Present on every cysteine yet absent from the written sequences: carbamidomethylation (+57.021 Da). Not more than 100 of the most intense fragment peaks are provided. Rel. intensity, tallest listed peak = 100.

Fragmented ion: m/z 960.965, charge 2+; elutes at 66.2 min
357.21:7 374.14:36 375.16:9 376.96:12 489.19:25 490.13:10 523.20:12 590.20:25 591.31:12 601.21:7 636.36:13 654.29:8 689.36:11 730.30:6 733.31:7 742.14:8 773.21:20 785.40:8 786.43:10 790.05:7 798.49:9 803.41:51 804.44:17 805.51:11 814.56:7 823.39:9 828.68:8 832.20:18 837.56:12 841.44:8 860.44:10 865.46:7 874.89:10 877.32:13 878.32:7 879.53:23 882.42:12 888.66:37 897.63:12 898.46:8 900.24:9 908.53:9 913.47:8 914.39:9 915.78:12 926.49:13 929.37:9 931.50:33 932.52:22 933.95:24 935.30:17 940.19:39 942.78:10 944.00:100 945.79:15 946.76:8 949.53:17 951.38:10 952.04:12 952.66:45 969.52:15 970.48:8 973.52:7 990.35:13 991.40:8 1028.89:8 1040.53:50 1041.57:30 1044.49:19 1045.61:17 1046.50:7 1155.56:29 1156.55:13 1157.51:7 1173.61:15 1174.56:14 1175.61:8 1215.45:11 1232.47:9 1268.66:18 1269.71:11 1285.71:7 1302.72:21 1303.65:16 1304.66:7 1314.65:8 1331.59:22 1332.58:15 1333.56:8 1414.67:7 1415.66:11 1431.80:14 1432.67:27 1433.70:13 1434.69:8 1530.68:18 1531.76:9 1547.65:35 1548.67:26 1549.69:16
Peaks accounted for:
- y3-NH3+, 357.21
- y3+, 374.14
- y3+ M+1, 375.16
- b3+, 376.96
- y4+, 489.19
- b4+, 490.13
- y5+, 590.20
- y5+ M+1, 591.31
- b5-H2O+, 601.21
- y6+, 689.36
- b6-H2O+, 730.30
- y7-H2O+, 785.40
- y7+, 803.41
- y7+ M+1, 804.44
- y14++, 837.56
- b7+, 877.32
- b7+ M+1, 878.32
- y8-H2O+, 913.47
- y8+, 931.50
- y8+ M+1, 932.52
- p-H2O++, 952.04
- b8+, 990.35
- b8+ M+1, 991.40
- y9+, 1044.49
- y10+, 1173.61
- y10+ M+1, 1174.56
- b10-NH3+, 1215.45
- b10+, 1232.47
- y11-NH3+, 1285.71
- y11+, 1302.72
- y11+ M+1, 1303.65
- b11-NH3+, 1314.65
- b11+, 1331.59
- b11+ M+1, 1332.58
- b12-NH3+, 1415.66
- y12+, 1431.80
- b12+, 1432.67
- b12+ M+1, 1433.70
- b13-NH3+, 1530.68
- b13-NH3+ M+1, 1531.76
- b13+, 1547.65
- b13+ M+1, 1548.67
Putative peptide: CSELEEELKNVTN(deam)NLK (0.90); alternatively CSELEEELKNVTNN(deam)LK (0.05)
Modified residues: deamidation on N13 | Matched intensity: 43% | Cleavages seen: 12 of 15 | From protein: Tropomyosin alpha-3 chain (Tpm3, P21107) | Protein positions: 191-206 | Neutral mass: 1919.915 Da | Residues whose order the peaks leave open: C1-S2, N14-K16

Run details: The analysed material came from Mus musculus. Recorded for this sample: strain: C57BL/6J; material: soleus muscle; treatment: hypergravity. Cleavage enzyme: trypsin. The mass spectrometer used for acquisition was LTQ Orbitrap Elite. Fragment masses are of low resolution, good to about 0.5 m/z.